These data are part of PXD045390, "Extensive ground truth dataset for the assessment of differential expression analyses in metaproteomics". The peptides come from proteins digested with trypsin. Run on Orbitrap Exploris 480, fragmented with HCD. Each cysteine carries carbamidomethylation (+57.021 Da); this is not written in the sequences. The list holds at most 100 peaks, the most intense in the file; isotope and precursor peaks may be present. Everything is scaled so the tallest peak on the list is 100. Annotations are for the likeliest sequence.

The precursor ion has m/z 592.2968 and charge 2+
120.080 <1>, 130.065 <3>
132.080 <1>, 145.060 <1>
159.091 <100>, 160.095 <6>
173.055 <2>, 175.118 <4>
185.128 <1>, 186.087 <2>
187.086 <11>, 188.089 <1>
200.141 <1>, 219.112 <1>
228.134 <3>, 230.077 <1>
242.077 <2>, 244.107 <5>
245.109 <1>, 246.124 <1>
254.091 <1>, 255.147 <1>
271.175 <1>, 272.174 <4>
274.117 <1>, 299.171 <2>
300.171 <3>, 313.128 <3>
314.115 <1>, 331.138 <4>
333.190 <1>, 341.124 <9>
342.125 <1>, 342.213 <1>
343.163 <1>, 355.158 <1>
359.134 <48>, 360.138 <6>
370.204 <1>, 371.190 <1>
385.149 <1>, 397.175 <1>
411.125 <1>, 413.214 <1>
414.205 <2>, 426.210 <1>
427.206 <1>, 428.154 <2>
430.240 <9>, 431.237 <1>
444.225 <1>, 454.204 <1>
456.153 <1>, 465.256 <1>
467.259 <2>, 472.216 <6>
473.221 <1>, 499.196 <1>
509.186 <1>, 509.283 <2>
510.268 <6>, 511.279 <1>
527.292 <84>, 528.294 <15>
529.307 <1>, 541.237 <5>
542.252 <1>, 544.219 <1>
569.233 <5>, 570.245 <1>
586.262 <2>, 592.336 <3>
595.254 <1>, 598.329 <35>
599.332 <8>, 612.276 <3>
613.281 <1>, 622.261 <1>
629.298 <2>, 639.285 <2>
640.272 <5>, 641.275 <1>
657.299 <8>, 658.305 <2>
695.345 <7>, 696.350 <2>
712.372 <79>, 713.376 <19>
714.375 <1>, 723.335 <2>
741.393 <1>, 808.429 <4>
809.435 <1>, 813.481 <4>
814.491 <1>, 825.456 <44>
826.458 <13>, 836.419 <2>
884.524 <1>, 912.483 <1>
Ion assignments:
175.118  y1
333.190  y3
430.240  y4
527.292  y5
598.329  y6
712.372  y7
825.456  y8
173.055  b2
359.134  b3
472.216  b4
586.262  b5
657.299  b6
413.214  y4-NH3
509.283  y5-H2O
510.268  y5-NH3
255.147  y5-H2O^2+
695.345  y7-NH3
808.429  y8-NH3
341.124  b3-H2O
454.204  b4-H2O
569.233  b5-NH3
639.285  b6-H2O
640.272  b6-NH3
145.060  a2
331.138  a3
444.225  a4
629.298  a6
186.087  internal NA
200.141  internal LN-CO
228.134  internal LN
244.107  internal GW
272.174  internal WL-CO
299.171  internal LNA
300.171  internal WL
159.091  imm. W
160.095  imm. W isotope
245.109  internal GW isotope
342.125  b3-H2O isotope
360.138  b3 isotope
473.221  b4 isotope
528.294  y5 isotope
599.332  y6 isotope
641.275  b6-NH3 isotope
658.305  b6 isotope
696.350  y7-NH3 isotope
713.376  y7 isotope
714.375  y7 2nd isotope
809.435  y8-NH3 isotope
826.458  y8 isotope
Top candidate: DGWLNAPPGTR
Conf.: 0.99
Formula: C52H78N16O16
Calculated mass: 1182.5782 Da
Intensity explained: 88%
Observed mass: 1182.579 Da